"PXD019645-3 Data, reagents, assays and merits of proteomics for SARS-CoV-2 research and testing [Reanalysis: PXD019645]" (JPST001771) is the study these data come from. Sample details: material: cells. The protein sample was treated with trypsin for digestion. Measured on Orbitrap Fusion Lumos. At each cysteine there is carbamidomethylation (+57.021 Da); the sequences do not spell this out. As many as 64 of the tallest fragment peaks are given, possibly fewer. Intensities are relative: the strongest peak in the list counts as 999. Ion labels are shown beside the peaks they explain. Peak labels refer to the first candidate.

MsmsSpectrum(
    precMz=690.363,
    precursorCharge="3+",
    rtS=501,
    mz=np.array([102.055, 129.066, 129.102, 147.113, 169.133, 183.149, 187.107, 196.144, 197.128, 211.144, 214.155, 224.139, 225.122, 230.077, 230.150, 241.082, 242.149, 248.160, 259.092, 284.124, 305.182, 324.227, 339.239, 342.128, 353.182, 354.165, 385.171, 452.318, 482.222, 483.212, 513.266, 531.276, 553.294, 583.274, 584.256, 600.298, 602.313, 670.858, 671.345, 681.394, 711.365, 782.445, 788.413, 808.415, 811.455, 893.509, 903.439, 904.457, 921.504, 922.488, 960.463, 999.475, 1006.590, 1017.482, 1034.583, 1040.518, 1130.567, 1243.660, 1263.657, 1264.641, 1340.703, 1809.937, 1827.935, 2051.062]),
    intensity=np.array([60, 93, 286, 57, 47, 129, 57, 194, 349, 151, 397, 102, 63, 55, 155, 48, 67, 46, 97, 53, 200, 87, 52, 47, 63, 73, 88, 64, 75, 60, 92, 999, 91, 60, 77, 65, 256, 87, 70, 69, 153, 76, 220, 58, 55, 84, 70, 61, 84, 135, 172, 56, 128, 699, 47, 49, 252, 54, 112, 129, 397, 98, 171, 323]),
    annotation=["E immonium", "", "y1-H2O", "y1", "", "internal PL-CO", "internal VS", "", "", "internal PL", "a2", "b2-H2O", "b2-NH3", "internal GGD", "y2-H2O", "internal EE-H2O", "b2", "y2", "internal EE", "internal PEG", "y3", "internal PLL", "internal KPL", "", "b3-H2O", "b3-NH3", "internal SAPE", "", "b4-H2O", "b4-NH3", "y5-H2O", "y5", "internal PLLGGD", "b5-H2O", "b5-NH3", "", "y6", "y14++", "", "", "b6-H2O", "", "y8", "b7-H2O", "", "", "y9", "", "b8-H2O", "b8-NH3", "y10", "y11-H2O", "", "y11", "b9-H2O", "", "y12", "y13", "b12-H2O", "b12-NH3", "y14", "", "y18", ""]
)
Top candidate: QIEETKPLLGGDVSAPEGTK
Confidence: very high
Modifications: none
Formula: C89H149N23O33
Monoisotopic mass: 2068.0688 Da
Intensity explained: 79%
Cleavages seen: 13 of 19
Observed mass: 2068.067 Da
Residues whose order the peaks leave open: Q1-I2, E3-K6, V13-S14, P16-E17